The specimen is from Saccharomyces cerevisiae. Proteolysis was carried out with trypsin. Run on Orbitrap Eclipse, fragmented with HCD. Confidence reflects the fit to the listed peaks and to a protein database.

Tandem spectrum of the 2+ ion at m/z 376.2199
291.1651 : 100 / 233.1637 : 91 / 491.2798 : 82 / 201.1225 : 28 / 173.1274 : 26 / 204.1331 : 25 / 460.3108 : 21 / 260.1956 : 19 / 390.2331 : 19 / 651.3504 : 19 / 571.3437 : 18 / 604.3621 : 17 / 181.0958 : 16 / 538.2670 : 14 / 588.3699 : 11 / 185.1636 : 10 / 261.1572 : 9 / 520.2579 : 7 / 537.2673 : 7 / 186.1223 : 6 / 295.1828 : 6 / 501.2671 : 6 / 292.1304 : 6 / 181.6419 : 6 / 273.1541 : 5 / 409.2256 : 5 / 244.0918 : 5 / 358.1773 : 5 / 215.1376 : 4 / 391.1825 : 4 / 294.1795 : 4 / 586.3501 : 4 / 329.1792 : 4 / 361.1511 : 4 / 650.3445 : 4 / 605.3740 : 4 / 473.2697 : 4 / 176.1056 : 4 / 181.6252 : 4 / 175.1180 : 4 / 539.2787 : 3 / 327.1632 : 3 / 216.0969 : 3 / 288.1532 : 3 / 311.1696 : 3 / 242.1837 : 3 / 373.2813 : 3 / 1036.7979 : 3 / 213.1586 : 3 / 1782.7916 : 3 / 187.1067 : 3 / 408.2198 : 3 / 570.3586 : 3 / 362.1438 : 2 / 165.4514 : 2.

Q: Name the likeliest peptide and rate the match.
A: FITVSGK
ID confidence: 99%
Next best: none in contention

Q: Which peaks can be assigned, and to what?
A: 204.1331 = y2 +GK, 291.1651 = y3 +S, 390.2331 = y4 +V, 491.2798 = y5 +T, 604.3621 = y6 +I, 261.1572 = b2 +FI, 186.1223 = y2-H2O, 187.1067 = y2-NH3, 273.1541 = y3-H2O, 473.2697 = y5-H2O, 586.3501 = y6-H2O, 233.1637 = a2, 173.1274 = internal-TV-CO, 201.1225 = internal-TV, 215.1376 = internal-IT, 288.1532 = internal-TVS

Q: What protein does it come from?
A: ISWI chromatin-remodeling complex ATPase ISW1 (ISW1, P38144), residues 895 to 901.

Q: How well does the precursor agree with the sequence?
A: Calculation gives m/z 376.2211, hence an error of -3.1 ppm.